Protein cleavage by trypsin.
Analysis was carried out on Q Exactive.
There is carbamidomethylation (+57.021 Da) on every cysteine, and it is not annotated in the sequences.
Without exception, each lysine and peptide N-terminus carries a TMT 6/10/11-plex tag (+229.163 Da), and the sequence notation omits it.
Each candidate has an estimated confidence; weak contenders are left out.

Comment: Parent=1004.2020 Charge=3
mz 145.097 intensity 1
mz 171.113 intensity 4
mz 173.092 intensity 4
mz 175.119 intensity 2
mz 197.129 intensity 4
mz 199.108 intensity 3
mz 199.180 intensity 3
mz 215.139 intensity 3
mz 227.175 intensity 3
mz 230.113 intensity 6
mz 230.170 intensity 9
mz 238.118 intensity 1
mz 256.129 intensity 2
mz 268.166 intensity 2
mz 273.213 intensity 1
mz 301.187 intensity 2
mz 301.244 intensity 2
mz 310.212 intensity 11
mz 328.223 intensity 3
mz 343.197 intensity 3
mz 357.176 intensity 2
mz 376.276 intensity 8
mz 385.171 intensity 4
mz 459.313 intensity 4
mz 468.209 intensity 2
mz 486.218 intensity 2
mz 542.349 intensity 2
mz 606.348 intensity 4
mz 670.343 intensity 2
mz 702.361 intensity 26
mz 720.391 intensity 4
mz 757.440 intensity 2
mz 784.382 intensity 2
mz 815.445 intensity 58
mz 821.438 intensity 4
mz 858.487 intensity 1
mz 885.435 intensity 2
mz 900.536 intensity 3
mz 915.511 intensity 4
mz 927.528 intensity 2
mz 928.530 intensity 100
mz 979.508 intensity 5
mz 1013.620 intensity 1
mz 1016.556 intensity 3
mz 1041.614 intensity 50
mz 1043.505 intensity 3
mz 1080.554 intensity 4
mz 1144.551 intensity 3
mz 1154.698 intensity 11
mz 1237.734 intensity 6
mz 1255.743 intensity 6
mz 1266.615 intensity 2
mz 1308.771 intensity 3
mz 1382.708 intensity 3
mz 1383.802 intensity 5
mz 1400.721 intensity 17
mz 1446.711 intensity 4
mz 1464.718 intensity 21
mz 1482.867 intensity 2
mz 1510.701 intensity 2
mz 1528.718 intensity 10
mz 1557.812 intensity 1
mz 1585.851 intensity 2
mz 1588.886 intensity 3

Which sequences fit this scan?
VSNGDLIIITAGVPTGETGTTNM[+15.9949]M[+15.9949]K, 99%

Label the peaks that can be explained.
- 145.097: int TA-CO
- 171.113: int PT-CO
- 173.092: int TA
- 197.129: int VP
- 199.108: int PT
- 199.180: int LI-CO
- 215.139: int IT
- 227.175: int LI
- 230.113: int TAG
- 230.170: whole tag
- 238.118: int PTG-H2O
- 256.129: int PTG
- 301.244: a1
- 310.212: int IIT-H2O
- 328.223: int IIT
- 343.197: int ITAG
- 376.276: y1
- 385.171: int PTGE
- 459.313: y2-CH4SO
- 486.218: int PTGET
- 606.348: y3-CH4SO
- 670.343: y3
- 702.361: b5
- 720.391: y4-CH4SO
- 784.382: y4
- 815.445: b6
- 821.438: y5-CH4SO
- 885.435: y5
- 900.536: a7
- 928.530: b7
- 979.508: y7-CH4SO
- 1013.620: a8
- 1041.614: b8
- 1043.505: y7
- 1080.554: y8-CH4SO
- 1144.551: y8
- 1154.698: b9
- 1237.734: b10-H2O
- 1255.743: b10
- 1266.615: y10-CH4SO
- 1308.771: b11-H2O
- 1383.802: b12
- 1464.718: y12-CH4SO
- 1482.867: b13
- 1510.701: y12-H2O
- 1528.718: y12

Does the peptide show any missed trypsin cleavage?
No site was missed.

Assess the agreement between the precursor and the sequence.
The calculated m/z equals 1004.1995; accordingly, the error equals +2.4 ppm.

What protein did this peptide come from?
Pyruvate kinase (pyk, Q99TG5), residues 444 to 468.